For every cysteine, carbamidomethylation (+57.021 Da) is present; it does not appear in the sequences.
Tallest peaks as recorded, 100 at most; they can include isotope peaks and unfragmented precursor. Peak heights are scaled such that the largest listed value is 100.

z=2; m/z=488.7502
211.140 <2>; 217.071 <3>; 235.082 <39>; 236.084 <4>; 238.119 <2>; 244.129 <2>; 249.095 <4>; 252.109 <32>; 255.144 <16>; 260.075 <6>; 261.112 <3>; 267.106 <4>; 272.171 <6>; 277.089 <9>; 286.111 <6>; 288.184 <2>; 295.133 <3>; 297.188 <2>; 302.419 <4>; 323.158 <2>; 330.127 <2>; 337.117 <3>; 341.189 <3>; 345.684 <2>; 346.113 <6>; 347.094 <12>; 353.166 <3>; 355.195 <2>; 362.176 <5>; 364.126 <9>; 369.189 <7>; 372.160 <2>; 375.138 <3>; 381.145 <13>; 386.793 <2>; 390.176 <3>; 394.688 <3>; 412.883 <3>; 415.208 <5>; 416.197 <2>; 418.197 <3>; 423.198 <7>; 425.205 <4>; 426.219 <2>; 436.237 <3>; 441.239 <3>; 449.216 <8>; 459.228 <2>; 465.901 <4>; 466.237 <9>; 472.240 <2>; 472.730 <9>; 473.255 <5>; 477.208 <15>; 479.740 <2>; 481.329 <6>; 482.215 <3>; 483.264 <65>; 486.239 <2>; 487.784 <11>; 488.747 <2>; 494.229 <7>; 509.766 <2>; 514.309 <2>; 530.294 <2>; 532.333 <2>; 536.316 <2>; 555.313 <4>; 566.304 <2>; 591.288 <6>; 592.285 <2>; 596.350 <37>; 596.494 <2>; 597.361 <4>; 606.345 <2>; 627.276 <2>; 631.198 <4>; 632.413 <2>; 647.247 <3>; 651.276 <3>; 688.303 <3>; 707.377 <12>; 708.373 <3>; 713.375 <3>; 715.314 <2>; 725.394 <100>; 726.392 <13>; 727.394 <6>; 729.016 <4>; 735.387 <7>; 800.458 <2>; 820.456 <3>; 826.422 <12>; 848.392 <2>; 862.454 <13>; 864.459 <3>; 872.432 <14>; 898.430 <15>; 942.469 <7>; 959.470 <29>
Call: NHELPNPR 99%
Elemental formula: C41H65N15O13
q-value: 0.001
Neutral mass: 975.486 Da
Order not shown by the fragments: P7-R8
Peak annotations:
b2-NH3 235.082
b2-NH3 M+1 236.084
b2 252.109
y2-NH3 255.144
int. HE 267.106
y2 272.171
b6^2 353.166
b3-NH3 364.126
y3-NH3 369.189
b3 381.145
y4-NH3 466.237
b4-NH3 477.208
parent-H2O^2 479.740
y4 483.264
parent^2 488.747
b4 494.229
b5 591.288
y5 596.350
b6-NH3 688.303
y6-H2O 707.377
y6 725.394
y6 M+1 726.392
y6 M+2 727.394
y7 862.454

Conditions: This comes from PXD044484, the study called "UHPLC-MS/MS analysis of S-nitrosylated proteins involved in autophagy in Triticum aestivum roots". Species of origin: Triticum aestivum. The study examines protein S-nitrosylation in wheat roots during induced autophagy. Roots were incubated in water (control), antimycin A, potassium nitrite or S-nitrosoglutathione, and gel bands reacting with anti-S-nitrosocysteine antibodies were cut and identified by bottom-up proteomics. Proteolytic enzyme: trypsin. Spectra were acquired on timsTOF Pro 2.